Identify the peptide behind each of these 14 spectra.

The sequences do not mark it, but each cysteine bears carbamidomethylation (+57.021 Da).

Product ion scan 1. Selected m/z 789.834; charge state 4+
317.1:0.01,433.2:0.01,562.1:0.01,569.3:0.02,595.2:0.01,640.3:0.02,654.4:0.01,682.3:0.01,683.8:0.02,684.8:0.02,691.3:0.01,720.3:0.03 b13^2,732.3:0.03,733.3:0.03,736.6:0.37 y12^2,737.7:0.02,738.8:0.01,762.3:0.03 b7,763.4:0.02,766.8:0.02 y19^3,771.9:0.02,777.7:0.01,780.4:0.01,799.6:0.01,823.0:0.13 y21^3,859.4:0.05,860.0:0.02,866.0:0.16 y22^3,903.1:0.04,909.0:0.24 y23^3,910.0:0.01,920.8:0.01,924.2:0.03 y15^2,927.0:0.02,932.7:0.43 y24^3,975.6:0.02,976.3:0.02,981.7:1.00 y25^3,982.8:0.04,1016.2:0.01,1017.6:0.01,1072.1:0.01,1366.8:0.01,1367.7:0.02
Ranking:
  DVFAEEAPHEANEMDDDEQEMAIEHVR | fairly confident, 90%
Chemical formula: C130H194N36O52S2 | Intensity explained: 79% | Bonds covered: 10 of 26 | Organism: Oryza sativa

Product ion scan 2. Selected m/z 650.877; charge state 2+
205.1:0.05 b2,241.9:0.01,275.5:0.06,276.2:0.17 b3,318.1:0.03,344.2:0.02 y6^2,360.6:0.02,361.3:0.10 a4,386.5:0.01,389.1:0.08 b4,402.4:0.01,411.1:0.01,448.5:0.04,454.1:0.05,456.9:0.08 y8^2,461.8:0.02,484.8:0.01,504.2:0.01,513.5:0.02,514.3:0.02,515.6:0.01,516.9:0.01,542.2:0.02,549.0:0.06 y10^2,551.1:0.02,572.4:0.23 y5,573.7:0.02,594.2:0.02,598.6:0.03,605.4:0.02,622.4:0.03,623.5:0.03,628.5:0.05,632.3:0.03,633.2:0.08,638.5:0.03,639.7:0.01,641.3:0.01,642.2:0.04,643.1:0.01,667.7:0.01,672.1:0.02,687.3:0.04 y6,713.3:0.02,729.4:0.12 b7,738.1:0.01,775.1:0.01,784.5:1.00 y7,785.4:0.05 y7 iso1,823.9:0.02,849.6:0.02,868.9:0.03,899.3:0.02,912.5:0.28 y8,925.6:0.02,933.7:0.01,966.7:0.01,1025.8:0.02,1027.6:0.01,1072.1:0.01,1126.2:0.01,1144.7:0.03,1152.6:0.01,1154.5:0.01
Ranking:
  FGAIKPDGIQVR | confident, 99%
Chemical formula: C59H97N17O16 | Intensity explained: 67% | Bonds covered: 6 of 11 | Organism: Oryza sativa

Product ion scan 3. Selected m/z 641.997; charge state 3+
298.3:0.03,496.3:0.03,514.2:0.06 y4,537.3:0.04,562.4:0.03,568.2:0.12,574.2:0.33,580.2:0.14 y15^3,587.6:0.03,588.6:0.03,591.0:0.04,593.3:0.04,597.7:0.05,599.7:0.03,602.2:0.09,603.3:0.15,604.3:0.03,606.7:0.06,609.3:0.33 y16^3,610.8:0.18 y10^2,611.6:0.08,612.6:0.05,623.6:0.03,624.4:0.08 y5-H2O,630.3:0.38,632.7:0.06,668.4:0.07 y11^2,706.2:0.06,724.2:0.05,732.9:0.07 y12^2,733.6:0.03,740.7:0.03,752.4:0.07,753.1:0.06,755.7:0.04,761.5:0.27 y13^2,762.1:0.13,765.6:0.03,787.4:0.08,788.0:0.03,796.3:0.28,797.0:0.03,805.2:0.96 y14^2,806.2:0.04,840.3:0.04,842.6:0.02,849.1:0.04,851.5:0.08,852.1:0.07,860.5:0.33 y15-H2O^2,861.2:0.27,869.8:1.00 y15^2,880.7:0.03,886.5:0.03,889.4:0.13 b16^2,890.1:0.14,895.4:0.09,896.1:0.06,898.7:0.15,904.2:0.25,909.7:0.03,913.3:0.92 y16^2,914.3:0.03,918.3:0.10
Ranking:
  VSESGEDHSIKLKHTEK | confident, 99%
Chemical formula: C81H134N24O30 | Intensity explained: 53% | Bonds covered: 9 of 16

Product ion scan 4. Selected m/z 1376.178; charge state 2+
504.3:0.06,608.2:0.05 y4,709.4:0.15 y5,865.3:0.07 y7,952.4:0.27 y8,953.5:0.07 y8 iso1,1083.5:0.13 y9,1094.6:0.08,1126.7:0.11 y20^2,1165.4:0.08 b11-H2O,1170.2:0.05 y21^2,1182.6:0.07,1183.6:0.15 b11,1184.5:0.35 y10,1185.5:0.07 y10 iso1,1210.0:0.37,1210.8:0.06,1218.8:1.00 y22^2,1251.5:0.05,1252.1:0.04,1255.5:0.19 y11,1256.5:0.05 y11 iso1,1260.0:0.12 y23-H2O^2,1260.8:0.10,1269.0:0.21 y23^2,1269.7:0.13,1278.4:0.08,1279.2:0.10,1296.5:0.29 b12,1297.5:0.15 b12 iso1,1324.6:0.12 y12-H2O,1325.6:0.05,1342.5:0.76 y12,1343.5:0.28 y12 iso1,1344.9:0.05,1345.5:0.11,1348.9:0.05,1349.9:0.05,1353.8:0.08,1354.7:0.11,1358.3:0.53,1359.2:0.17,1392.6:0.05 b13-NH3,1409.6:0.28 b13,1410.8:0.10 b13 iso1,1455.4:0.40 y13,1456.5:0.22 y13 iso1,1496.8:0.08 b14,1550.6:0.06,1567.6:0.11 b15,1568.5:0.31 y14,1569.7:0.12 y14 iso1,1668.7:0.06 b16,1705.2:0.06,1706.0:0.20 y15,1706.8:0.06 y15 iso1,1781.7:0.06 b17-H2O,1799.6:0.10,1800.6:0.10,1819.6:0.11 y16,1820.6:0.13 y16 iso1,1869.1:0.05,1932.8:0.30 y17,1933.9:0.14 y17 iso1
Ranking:
  LTTPSFGDLNHLISATMSGVTCCLR | confident, 99%
Chemical formula: C116H191N33O38S3 | Intensity explained: 73% | Bonds covered: 17 of 24

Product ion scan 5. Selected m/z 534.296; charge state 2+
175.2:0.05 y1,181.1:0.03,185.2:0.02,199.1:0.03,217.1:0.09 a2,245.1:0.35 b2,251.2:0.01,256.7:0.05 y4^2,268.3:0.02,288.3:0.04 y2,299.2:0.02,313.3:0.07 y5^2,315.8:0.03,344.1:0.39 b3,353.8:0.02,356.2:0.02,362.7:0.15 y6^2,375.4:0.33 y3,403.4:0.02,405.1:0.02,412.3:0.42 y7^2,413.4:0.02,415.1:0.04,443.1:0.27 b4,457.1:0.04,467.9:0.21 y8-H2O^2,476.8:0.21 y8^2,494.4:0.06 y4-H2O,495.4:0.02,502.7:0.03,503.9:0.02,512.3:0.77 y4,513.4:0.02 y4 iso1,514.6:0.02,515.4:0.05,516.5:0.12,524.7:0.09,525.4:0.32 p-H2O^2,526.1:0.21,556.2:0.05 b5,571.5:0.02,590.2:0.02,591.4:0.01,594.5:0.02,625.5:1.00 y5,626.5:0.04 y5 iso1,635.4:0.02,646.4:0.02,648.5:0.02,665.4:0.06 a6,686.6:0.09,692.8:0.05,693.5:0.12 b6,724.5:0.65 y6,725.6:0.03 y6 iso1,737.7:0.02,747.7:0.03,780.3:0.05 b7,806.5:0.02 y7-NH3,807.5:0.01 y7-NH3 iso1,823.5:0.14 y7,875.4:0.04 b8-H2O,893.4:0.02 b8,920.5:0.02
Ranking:
  DEVVIHSIR | confident, 99%
Chemical formula: C46H78N14O15 | Intensity explained: 83% | Bonds covered: 8 of 8

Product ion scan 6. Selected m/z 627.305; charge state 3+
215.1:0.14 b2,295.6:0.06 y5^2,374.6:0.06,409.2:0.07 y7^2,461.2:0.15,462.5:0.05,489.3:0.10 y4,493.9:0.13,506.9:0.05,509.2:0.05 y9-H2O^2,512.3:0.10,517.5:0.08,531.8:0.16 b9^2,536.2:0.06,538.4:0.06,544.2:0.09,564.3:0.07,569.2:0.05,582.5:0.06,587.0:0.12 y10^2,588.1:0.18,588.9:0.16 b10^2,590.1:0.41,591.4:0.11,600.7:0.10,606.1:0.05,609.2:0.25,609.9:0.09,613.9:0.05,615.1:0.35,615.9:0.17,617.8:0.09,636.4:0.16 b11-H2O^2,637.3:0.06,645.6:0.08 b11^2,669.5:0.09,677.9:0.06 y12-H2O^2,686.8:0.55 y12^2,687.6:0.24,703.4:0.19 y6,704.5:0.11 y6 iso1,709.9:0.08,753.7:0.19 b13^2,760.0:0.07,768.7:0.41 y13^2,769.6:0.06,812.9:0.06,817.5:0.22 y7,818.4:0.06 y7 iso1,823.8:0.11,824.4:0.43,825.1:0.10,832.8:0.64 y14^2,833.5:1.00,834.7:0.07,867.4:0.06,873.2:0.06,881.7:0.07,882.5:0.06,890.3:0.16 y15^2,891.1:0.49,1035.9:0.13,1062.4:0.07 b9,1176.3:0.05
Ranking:
  VDEYVTHSMNLTDINK picked at isotope +1 | fairly confident, 90%
  DLNCSNVFINGNTGQVK | doubtful, 5%
Another sequence also explains some of the peaks.
Chemical formula: C80H127N21O29S | Intensity explained: 38% | Bonds covered: 10 of 15

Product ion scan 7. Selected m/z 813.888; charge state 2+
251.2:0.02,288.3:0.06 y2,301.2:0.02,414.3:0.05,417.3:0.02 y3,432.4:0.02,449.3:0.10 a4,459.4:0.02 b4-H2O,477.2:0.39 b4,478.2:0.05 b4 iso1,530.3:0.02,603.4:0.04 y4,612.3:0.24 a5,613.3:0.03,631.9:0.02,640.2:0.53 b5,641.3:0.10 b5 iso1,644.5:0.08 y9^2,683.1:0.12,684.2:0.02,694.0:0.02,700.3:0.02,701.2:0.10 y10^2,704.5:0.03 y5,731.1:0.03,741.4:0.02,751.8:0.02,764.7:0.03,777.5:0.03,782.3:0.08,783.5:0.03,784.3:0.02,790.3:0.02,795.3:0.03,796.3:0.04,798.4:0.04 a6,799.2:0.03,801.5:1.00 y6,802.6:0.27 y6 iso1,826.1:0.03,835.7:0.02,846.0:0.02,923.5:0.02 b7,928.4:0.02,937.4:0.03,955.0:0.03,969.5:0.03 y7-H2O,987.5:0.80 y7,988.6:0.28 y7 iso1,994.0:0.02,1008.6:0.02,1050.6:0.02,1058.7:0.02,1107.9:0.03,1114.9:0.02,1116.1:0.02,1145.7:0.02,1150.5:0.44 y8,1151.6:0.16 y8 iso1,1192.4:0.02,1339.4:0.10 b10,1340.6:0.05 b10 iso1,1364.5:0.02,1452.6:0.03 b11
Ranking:
  (pyro)-QDLHYWPTWELR | confident, 99%
Chemical formula: C78H103N19O20 | Intensity explained: 82% | Bonds covered: 10 of 11

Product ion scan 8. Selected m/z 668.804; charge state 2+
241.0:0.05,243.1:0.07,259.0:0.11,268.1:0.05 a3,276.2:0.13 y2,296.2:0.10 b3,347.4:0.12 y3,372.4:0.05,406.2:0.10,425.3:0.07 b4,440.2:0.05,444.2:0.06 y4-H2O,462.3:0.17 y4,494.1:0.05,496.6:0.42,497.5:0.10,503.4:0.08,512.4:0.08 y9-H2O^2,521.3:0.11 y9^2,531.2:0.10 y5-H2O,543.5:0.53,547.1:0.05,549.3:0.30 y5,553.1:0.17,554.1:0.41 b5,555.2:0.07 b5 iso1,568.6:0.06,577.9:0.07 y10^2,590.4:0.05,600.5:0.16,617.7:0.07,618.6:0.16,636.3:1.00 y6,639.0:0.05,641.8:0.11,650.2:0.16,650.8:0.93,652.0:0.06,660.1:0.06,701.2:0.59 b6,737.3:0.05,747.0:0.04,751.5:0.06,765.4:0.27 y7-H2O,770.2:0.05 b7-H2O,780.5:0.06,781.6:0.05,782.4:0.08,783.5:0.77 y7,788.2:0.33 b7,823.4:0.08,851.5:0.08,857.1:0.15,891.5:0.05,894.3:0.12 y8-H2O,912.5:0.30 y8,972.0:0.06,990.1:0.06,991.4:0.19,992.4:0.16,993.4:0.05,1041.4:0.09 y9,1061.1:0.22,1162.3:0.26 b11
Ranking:
  (pyro)-QAIEEFSSDATR | confident, 99%
Chemical formula: C56H85N15O23 | Intensity explained: 52% | Bonds covered: 10 of 11

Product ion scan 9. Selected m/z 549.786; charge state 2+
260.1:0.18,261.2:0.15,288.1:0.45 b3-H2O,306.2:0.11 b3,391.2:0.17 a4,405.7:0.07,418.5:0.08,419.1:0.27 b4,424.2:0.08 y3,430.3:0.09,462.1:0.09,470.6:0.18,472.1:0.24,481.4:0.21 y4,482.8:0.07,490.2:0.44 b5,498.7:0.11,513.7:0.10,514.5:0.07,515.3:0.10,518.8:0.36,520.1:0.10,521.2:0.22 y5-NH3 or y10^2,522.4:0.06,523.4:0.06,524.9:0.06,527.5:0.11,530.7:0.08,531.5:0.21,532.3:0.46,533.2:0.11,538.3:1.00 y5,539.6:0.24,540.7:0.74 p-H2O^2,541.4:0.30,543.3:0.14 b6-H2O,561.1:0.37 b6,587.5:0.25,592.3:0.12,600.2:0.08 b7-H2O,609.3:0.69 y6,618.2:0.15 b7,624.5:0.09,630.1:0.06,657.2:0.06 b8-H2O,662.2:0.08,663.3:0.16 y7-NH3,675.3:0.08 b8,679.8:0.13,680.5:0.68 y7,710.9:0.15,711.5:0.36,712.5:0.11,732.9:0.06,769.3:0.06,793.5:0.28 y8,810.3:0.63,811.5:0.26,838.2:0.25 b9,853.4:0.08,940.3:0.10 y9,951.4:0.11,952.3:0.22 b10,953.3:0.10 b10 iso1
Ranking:
  GTFIAAGGYNK | confident, 99%
Chemical formula: C50H75N13O15 | Intensity explained: 53% | Bonds covered: 9 of 10

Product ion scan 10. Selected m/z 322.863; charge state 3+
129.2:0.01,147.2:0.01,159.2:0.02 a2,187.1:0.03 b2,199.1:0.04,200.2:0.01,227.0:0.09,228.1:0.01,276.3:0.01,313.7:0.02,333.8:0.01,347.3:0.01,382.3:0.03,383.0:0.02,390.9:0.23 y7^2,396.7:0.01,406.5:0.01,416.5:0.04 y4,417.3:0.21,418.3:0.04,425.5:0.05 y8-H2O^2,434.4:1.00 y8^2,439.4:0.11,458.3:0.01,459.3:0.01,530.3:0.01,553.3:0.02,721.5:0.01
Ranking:
  VSNLHAVVK | confident, 99%
Chemical formula: C43H75N13O12 | Intensity explained: 66% | Bonds covered: 3 of 8

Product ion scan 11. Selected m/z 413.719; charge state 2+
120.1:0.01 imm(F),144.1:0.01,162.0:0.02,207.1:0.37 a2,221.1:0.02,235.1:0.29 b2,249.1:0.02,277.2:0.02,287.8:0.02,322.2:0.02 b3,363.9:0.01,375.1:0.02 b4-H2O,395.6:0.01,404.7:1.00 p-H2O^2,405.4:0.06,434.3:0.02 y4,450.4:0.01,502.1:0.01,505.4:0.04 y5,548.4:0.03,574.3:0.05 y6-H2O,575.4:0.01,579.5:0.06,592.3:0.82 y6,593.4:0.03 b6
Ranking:
  SFSASLSK | confident, 99%
Chemical formula: C36H59N9O13 | Intensity explained: 90% | Bonds covered: 4 of 7

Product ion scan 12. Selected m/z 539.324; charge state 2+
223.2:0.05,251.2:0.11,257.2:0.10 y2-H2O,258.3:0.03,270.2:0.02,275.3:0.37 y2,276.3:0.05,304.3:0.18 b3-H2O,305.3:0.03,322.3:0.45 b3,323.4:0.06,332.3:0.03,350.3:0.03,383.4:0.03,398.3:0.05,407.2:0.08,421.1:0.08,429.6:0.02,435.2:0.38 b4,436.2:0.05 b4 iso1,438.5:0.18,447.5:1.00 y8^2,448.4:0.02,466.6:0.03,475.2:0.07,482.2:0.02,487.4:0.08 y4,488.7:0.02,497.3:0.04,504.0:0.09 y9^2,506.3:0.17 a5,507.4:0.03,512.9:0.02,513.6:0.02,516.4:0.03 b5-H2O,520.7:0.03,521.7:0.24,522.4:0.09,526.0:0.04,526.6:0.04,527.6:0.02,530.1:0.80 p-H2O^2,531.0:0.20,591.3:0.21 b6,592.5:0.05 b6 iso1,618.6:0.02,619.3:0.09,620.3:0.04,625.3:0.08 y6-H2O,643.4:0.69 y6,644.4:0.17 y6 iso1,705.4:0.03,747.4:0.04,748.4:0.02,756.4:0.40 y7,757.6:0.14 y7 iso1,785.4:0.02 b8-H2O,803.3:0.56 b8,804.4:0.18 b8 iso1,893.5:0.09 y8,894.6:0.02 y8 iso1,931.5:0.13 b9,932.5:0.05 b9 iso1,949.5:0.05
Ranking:
  ALHIVGPDKK | confident, 99%
Chemical formula: C49H84N14O13 | Intensity explained: 76% | Bonds covered: 7 of 9

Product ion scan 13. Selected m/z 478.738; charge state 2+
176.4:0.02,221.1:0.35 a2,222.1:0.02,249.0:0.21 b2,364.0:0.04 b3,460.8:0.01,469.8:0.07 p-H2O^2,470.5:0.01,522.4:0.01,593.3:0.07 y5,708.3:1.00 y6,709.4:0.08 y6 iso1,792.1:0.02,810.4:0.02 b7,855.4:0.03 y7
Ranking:
  TFDAEFVK | confident, 99%
Chemical formula: C45H65N9O14 | Intensity explained: 95% | Bonds covered: 4 of 7 | Organism: Oryza sativa

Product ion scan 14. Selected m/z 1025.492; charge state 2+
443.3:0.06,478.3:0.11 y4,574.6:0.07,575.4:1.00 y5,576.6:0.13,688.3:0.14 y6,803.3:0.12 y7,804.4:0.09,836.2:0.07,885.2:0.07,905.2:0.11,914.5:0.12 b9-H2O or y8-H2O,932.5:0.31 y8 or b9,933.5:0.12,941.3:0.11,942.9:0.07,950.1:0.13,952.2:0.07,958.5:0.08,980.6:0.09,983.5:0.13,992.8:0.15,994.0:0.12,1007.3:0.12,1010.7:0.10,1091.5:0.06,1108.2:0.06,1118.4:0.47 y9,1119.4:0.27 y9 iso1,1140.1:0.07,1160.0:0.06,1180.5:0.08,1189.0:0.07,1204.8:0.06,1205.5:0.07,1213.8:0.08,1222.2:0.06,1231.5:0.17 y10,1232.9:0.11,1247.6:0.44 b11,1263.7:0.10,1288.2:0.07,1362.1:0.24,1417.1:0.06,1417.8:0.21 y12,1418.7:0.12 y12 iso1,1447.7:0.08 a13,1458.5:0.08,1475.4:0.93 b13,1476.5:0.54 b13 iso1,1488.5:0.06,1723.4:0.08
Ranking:
  DIGALYGELWEDIPSSER | fairly confident, 90%
Chemical formula: C91H136N22O32 | Intensity explained: 60% | Bonds covered: 7 of 17

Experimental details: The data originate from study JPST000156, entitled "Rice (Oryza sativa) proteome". Taxonomy: Oryza sativa. Tryptic digests of cultured rice cell proteins, optionally fractionated by SCX or IEF; nanoLC-MS/MS on an LTQ Orbitrap hybrid ion trap-orbitrap. Peptides were produced with trypsin as the protease. Tandem mass spectra were obtained on LTQ Orbitrap. Fragment m/z values are accurate only to about 0.5.